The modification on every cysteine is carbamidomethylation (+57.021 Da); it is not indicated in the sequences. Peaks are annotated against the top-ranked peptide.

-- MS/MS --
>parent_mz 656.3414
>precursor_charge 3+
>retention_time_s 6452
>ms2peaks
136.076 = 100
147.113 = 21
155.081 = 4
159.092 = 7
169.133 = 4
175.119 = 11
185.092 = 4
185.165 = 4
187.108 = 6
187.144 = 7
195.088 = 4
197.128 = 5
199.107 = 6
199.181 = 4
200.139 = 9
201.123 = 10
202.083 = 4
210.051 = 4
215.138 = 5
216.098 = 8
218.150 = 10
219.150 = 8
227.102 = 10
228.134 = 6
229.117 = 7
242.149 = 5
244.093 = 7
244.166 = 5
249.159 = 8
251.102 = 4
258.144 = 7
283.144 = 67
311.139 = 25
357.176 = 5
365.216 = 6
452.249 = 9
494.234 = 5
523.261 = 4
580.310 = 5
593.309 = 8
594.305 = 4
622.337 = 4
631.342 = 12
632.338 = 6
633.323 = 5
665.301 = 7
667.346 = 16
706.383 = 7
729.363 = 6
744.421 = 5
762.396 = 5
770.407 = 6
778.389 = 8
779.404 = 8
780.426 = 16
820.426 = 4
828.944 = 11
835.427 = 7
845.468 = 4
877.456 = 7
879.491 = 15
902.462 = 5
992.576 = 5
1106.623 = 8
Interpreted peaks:
ion	m/z
imm(Y)	136.076
y1	147.113
GH internal	195.088
y2-H2O	200.139
y2-NH3	201.123
SQ internal	216.098
y2	218.150
NI internal	228.134
VE internal	229.117
a2	283.144
b2	311.139
VEQ internal	357.176
y3	365.216
y4	452.249
y5	580.310
y11(2+)	622.337
y6	667.346
y14-H2O(2+)	770.407
y14(2+)	779.404
y7	780.426
y15-NH3(2+)	820.426
y15(2+)	828.944
y8	879.491
y16(2+)	902.462
y9	992.576
y10	1106.623
Putative peptide: YFVEQGHNIVLSQSFAK (99%)
Mods: none | Mass error: +3.8 ppm | Share of listed intensity explained: 63% | Bond coverage: 14 of 16 | Precursor neutral mass: 1966.002 Da | Residues whose order the peaks leave open: E4-G6

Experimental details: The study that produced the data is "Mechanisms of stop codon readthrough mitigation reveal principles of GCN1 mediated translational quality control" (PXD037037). The study covers Caenorhabditis elegans and Homo sapiens. The protein sample was treated with trypsin for digestion. The mass spectrometer used was Q Exactive HF, with HCD as the fragmentation method.